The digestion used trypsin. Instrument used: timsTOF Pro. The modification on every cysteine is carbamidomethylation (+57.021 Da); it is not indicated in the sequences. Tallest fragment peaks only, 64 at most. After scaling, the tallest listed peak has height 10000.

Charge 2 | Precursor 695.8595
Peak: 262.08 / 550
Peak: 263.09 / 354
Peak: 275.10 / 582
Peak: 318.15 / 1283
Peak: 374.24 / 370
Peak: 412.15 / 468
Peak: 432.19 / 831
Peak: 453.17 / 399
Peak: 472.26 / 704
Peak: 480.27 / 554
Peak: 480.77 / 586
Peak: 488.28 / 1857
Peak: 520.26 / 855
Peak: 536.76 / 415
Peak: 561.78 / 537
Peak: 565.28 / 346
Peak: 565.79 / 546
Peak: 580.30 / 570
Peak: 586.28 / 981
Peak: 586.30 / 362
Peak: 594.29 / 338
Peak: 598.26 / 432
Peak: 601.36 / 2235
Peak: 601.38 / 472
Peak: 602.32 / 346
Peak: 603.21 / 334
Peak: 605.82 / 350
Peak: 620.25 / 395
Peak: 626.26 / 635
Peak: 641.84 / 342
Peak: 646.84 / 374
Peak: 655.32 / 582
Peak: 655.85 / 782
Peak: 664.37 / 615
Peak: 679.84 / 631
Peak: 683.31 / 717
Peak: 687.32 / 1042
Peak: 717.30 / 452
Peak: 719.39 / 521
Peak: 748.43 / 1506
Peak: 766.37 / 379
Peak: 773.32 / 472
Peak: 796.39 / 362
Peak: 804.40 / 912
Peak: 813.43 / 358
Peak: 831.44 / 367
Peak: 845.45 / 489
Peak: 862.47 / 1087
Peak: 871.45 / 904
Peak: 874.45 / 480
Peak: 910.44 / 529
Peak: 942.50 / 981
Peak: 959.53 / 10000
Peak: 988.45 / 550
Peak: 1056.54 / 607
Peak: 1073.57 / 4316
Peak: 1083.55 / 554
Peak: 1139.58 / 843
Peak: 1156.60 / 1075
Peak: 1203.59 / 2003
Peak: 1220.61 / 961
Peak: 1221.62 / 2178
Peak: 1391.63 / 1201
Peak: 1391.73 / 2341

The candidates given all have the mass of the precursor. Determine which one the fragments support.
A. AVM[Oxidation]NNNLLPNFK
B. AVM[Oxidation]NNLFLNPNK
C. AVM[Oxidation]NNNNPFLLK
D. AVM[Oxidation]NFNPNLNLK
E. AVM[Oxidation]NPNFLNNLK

Choice E, AVM[Oxidation]NPNFLNNLK.

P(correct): 0.99
Identified fragments:
318.15  b3
374.24  y3
432.19  b4
480.27  y8++
480.77  y8++ 13C
488.28  y4
601.36  y5
626.26  b6-NH3
748.43  y6
773.32  b7-NH3
845.45  y7-NH3
862.47  y7
942.50  y8-NH3
959.53  y8
1056.54  y9-NH3
1073.57  y9
1156.60  y10-CH4SO
1203.59  y10-NH3
1220.61  y10